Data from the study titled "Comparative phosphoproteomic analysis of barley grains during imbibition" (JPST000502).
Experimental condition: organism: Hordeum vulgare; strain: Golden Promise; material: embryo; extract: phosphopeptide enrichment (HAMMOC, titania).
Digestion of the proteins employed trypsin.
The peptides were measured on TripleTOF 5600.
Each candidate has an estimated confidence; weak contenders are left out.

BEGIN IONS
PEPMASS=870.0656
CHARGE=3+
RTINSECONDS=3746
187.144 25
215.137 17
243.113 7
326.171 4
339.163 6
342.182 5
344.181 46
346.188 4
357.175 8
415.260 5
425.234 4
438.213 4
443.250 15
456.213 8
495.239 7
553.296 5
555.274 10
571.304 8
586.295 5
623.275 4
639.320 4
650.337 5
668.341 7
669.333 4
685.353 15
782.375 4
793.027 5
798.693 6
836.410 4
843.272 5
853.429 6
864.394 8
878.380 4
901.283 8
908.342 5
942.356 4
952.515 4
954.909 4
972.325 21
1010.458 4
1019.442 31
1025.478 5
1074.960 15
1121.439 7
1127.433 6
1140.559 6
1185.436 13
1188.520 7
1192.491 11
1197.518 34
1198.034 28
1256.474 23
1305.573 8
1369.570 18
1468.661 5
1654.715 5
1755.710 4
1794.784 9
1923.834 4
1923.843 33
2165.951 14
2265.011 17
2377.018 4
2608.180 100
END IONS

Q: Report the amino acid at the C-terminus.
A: Arginine, R.

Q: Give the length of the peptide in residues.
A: 22 residues.

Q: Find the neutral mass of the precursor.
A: 2607.175 Da. Working: subtract the proton mass 1.00728 from the m/z, then multiply by 3.

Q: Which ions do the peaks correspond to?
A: {"346.188": "y3", "901.283": "y5", "972.325": "y6", "1185.436": "y8", "1256.474": "y9", "1369.570": "y10", "1468.661": "y11", "1654.715": "y13", "878.380": "y14++", "1923.834": "y16", "1019.442": "y17++", "2165.951": "y18", "2265.011": "y19", "1197.518": "y20++", "215.137": "b2", "344.181": "b3", "443.250": "b4", "571.304": "b5", "685.353": "b6", "853.429": "b8", "1140.559": "b11", "1121.439": "y8-CH4SO", "1305.573": "y10-CH4SO", "1074.960": "y18-NH3++", "2377.018": "y20-NH3", "1188.520": "y20-H2O++", "326.171": "b3-H2O", "425.234": "b4-H2O", "553.296": "b5-H2O", "836.410": "b8-NH3", "187.144": "a2", "864.394": "precursor-NH3+++", "2608.180": "precursor", "357.175": "int(EVQ)", "555.274": "int(PATGEV)"}

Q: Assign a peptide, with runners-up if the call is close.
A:
  TIEVQNPATGEVLANVAC(gsh)M(ox)GNR (probable, 90%)

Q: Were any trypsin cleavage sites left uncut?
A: No.

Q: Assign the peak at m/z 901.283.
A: The peak at m/z 901.283 is the ion y5, which here means the last 5 residues (CMGNR), charge 1+.

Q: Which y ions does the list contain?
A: y3, y5, y6, y8, y9, y10, y11, y13, y14, y16, y17, y18, y19 and y20.